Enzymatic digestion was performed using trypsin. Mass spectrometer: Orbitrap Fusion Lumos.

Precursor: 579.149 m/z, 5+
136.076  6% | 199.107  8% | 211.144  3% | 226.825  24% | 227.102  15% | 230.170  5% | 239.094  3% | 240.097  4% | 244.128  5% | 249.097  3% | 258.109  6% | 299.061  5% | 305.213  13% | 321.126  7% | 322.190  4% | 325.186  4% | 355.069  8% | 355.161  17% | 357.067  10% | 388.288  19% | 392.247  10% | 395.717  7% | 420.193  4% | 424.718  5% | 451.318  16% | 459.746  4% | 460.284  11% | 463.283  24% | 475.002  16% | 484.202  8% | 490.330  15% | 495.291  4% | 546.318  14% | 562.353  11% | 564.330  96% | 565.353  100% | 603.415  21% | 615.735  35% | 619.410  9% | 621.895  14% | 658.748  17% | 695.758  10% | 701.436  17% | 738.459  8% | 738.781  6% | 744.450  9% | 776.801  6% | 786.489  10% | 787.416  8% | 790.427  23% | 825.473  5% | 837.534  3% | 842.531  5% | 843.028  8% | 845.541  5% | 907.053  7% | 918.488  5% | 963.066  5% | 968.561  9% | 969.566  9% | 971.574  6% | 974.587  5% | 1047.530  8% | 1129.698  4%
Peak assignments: {"451.318": "y1 +K(+304.21)", "619.410": "y3 +PA", "460.284": "y6^2 +GSR", "1129.698": "y8 +PL", "565.353": "y8^2", "621.895": "y9^2 +L", "615.735": "y12^3 +LGK(+304.21)", "658.748": "y13^3 +E", "701.436": "y14^3 +Q", "744.450": "y15^3 +E", "776.801": "y16^3 +P", "392.247": "b1 +(+304.21)-S", "463.283": "b2 +A", "564.330": "b3 +T", "790.427": "b5 +PE", "918.488": "b6 +Q", "1047.530": "b7 +E", "825.473": "b10^2 +LGK(+304.21)", "546.318": "b3-18", "199.107": "internal-TP", "211.144": "internal-LP", "227.102": "internal-PE", "240.097": "internal-EQ-18", "258.109": "internal-EQ", "355.161": "internal-PEQ", "484.202": "internal-PEQE", "490.330": "internal-GK(+304.21)", "603.415": "internal-LGK(+304.21)", "305.213": "cleaved tag"}
Rank 1: (+304.21)-SATPEQELGK(+304.21)LPLGSRPAK(+304.21) (confidence 99%)
Mods: a TMTpro tag on the N-terminus, a TMTpro tag on K10 and a TMTpro tag on K19
Elemental formula: C110[13C]21H222N28[15N]6O37
Theoretical neutral mass: 2890.7062 Da
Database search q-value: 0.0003
Stretches of unproven order: L8-K10, P12-L13, G14-R16, P17-A18